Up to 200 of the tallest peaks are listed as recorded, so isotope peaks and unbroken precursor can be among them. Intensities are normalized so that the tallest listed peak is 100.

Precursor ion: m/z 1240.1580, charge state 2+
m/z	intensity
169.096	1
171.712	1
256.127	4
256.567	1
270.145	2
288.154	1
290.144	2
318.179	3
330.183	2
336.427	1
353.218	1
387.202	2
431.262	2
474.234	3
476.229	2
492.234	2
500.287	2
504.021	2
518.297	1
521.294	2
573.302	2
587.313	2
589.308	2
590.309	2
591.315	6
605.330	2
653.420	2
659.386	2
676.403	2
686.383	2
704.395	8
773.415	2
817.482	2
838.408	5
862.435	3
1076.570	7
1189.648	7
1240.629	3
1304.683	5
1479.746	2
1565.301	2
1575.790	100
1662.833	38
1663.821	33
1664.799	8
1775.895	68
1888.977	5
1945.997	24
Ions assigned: 290.144 -> y2 +DR, 476.229 -> y3 +W, 589.308 -> y4 +L, 862.435 -> y7 +SSV, 1076.570 -> y9 +TL, 1189.648 -> y10 +L, 1304.683 -> y11 +D, 1575.790 -> y14 +PSS, 1662.833 -> y15 +S, 1775.895 -> y16 +L, 1888.977 -> y17 +I, 1945.997 -> y18 +G, 591.315 -> b6, 704.395 -> b7 +I, 817.482 -> b8 +L, 169.096 -> b2-H2O, 256.127 -> b3-H2O, 573.302 -> b6-H2O, 686.383 -> b7-H2O, 676.403 -> a7, 270.145 -> internal-SSL-H2O, 288.154 -> internal-SSL, 318.179 -> internal-LFG, 431.262 -> internal-LFGI
Hits:
  VSSLFGILSPSSDLTLSSVLWDR, 0.99
Theoretical neutral mass: 2478.3006 Da
Cleavages seen: 12 of 22
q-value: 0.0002
From protein: Nuclear pore complex protein Nup133 (NUP133, Q8WUM0)
Protein positions: 259-281
Taxon: Homo sapiens

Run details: The biological material was derived from Homo sapiens. The study develops a BioID proximity-labelling design for endogenous p53 in which a T2A-BirA* module is knocked into the TP53 locus and a base editor converts T2A cleavage into a p53-BirA* fusion, giving isogenic control and bait populations. Endogenous-design samples are compared with forced overexpression of p53-BirA* and parental controls by label-free quantification after doxorubicin treatment, in biological triplicate. Recorded for this sample: strain: HCT116; material: cells; treatment: doxorubicin and biotin; dose: doxorubicin 1 µM; biotin 50 µM; time: 24 h; medium: McCoy's 5A with dialyzed FBS; extract: streptavidin enrichment of biotinylated proteins. Protease for the digest: trypsin. The peptides were measured on Q Exactive. Where isotope peaks gave a fragment's charge, it was converted to its singly charged m/z.